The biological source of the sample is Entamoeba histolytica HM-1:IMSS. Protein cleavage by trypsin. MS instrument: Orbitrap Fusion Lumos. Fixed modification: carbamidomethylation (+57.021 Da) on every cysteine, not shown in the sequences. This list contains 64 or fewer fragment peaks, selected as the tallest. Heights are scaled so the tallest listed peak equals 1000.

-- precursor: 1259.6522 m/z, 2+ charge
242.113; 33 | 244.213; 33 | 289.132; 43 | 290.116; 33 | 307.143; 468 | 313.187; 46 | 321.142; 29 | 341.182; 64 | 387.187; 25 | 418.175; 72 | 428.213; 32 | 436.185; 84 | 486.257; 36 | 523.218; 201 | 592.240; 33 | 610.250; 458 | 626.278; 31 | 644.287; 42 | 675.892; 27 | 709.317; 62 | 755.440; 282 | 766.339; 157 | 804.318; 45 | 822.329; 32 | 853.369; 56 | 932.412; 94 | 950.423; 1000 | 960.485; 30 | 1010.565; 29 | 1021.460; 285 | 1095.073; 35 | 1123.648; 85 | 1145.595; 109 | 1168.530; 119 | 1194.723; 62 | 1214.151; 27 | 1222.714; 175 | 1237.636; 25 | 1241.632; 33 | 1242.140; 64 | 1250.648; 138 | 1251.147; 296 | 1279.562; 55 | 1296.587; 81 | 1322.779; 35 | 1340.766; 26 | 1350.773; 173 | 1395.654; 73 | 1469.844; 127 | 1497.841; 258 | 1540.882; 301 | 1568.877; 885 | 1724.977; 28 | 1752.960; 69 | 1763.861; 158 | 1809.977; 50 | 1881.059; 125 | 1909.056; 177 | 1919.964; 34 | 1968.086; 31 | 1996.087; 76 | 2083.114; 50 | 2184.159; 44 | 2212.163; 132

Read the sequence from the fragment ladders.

The precursor is at m/z 1259.6522, its charge is 2+, and its neutral mass is 2517.290 Da.

y ladder from the C-terminus, baseline water + proton = 19.018:
y2 307.143: +288.125 = tentatively C(+57.02) + K, order unknown
y3 436.185: +129.042 = E
y4 523.218: +87.033 = S
y5 610.250: +87.032 = S
y6 709.317: +99.067 = V
y7 766.339: +57.022 = G
y8 853.369: +87.030 = S
y9 950.423: +97.054 = P
y10 1021.460: +71.037 = A
y11 1168.530: +147.070 = F
y12 1296.587: +128.057 = Q
y13 1395.654: +99.067 = V
y 1763.861: +368.207 = residues not identified by this step
y 1919.964: +156.103 = R
Last y ion to MH+: 598.33 = residues not identified by this step

Starting from a proton (1.007), the b series reads from the N-terminus:
b 387.187: +386.180 = residues not identified by this step
b 486.257: +99.070 = V
b 755.440: +269.183 = tentatively L/I + R, order unknown
b 1010.565: +255.125 = residues not identified by this step
b 1123.648: +113.083 = L/I
b 1222.714: +99.066 = V
b 1350.773: +128.059 = Q
b 1497.841: +147.068 = F
b 1568.877: +71.036 = A
b 1752.960: +184.083 = tentatively P + S, order unknown
b 1809.977: +57.017 = G
b 1909.056: +99.079 = V
b 1996.087: +87.031 = S
b 2083.114: +87.027 = S
b 2212.163: +129.049 = E
Subtract the last b ion from the whole peptide (MH+, less water): 288.12 = tentatively C(+57.02) + K, order unknown

Between the cleavages of b 486.257 and y 1919.964, by the precursor mass: 113.08 = L/I

From these steps alone: [386.180]VLR[255.125]LVQFAPSGVSSE[288.125]. Each L may be isoleucine.

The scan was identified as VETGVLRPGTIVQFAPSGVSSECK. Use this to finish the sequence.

386.180: VETG, 386.180 by calculation
255.125: PGT, 255.122 by calculation
288.125: C[Carbamidomethyl]K, 288.126 by calculation
Peptide mass: 2517.290 Da (calculated).

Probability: 99%
Fragment ions:
  242.113 internal PSG
  289.132 y2-18
  290.116 y2-17
  307.143 y2
  341.182 internal PSGV
  387.187 b4
  418.175 y3-18
  428.213 internal PSGVS
  436.185 y3
  486.257 b5
  523.218 y4
  592.240 y5-18
  610.250 y5
  675.892 b13^2
  709.317 y6
  755.440 b7
  766.339 y7
  853.369 y8
  932.412 y9-18
  950.423 y9
  960.485 y18^2
  1010.565 b10
  1021.460 y10
  1095.073 y21^2
  1123.648 b11
  1145.595 y22^2
  1168.530 y11
  1194.723 a12
  1222.714 b12
  1250.648 prec-18^2
  1251.147 prec-17^2
  1279.562 y12-17
  1296.587 y12
  1322.779 a13
  1350.773 b13
  1395.654 y13
  1469.844 a14
  1497.841 b14
  1540.882 a15
  1568.877 b15
  1724.977 a17
  1752.960 b17
  1763.861 y17
  1809.977 b18
  1881.059 a19
  1909.056 b19
  1919.964 y18
  1968.086 a20
  1996.087 b20
  2083.114 b21
  2184.159 a22
  2212.163 b22